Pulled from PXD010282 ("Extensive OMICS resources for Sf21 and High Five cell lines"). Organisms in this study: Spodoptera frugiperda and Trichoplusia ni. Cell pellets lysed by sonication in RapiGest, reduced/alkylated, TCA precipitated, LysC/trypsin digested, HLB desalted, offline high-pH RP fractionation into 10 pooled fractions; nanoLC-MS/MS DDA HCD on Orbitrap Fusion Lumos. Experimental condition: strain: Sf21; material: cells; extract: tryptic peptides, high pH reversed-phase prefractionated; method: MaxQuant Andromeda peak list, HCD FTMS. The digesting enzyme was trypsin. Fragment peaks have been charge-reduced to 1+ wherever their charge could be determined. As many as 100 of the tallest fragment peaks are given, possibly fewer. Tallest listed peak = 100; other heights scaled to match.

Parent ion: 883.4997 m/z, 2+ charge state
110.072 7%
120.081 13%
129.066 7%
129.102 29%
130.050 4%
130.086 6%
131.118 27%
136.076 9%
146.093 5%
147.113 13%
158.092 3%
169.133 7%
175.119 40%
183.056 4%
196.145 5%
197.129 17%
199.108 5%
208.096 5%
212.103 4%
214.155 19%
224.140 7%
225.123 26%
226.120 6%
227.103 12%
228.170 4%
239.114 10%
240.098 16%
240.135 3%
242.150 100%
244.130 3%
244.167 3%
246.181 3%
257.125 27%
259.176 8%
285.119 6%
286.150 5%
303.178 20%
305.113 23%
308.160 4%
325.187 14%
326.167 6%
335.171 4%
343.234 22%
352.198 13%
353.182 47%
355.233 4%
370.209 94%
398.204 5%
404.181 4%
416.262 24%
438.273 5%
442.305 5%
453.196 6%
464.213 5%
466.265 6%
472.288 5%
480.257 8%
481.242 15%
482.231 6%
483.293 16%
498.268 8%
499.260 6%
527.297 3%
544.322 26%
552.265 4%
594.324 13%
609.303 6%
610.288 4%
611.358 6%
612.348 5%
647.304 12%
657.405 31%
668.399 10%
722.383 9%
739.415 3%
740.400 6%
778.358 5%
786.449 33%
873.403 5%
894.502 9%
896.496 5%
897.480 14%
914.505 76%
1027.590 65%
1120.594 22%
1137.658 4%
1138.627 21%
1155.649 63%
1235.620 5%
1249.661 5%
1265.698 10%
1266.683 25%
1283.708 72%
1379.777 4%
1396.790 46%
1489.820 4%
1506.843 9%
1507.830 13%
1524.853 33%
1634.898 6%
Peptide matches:
- IQQLQQIQELQLQR (almost certain)
Calculated monoisotopic mass: 1764.9846 Da | Error: +0.1 ppm | Share of listed intensity explained: 68% | Cleavages seen: 12 of 13 | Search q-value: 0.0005 | Stretches of unproven order: I1-Q2
Fragment annotation: 158.092 is y1-NH3, 175.119 is y1, 214.155 is a2, 224.140 is b2-H2O, 225.123 is b2-NH3, 242.150 is b2, 257.125 is int. QQ, 286.150 is y2-NH3, 303.178 is y2, 352.198 is b3-H2O, 353.182 is b3-NH3, 355.233 is int. LQL, 370.209 is b3, 416.262 is y3, 466.265 is b4-NH3, 483.293 is b4, 498.268 is int. QQLQ, 527.297 is y4-NH3, 544.322 is y4, 594.324 is b5-NH3, 657.405 is y5, 722.383 is b6-NH3, 739.415 is b6, 786.449 is y6, 896.496 is y7-H2O, 897.480 is y7-NH3, 914.505 is y7, 1027.590 is y8, 1138.627 is y9-NH3, 1155.649 is y9, 1265.698 is y10-H2O, 1266.683 is y10-NH3, 1283.708 is y10, 1379.777 is y11-NH3, 1396.790 is y11, 1506.843 is y12-H2O, 1507.830 is y12-NH3, 1524.853 is y12, 1634.898 is y13-H2O